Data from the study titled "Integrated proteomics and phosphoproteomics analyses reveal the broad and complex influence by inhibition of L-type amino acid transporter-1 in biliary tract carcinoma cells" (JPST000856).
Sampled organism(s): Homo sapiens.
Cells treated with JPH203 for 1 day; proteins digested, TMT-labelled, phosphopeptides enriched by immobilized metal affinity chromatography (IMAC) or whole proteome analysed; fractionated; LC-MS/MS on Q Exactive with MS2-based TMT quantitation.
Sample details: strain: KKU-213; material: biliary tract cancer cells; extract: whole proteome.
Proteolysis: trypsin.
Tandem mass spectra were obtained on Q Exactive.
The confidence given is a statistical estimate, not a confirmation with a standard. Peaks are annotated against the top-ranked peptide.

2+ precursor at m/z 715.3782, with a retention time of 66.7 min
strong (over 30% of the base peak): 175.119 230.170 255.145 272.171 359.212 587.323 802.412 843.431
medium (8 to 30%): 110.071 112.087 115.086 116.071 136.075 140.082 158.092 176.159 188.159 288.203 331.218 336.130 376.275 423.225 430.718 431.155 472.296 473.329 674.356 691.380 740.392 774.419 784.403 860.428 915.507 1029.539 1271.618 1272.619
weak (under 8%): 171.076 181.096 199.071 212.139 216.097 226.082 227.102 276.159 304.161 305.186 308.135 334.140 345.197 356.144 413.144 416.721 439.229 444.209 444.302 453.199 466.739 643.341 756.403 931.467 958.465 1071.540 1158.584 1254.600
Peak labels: 112.087 imm. R-NH3; 158.092 y1-NH3; 175.119 y1; 216.097 internal SQ; 227.102 internal EP; 230.170 whole tag; 255.145 y2-NH3; 272.171 y2; 331.218 a1; 359.212 b1; 444.209 internal LDSQ; 444.302 a2; 472.296 b2; 587.323 b3; 674.356 b4; 756.403 y6; 774.419 a5; 784.403 b5-H2O; 802.412 b5; 843.431 y7; 958.465 y8; 1029.539 b7; 1071.540 y9; 1158.584 b8
Peptide call: (tmt)-ELDSQLNEPR (firm, 99%)
Matched intensity: 62%
Species: Homo sapiens
Measured neutral mass: 1428.742 Da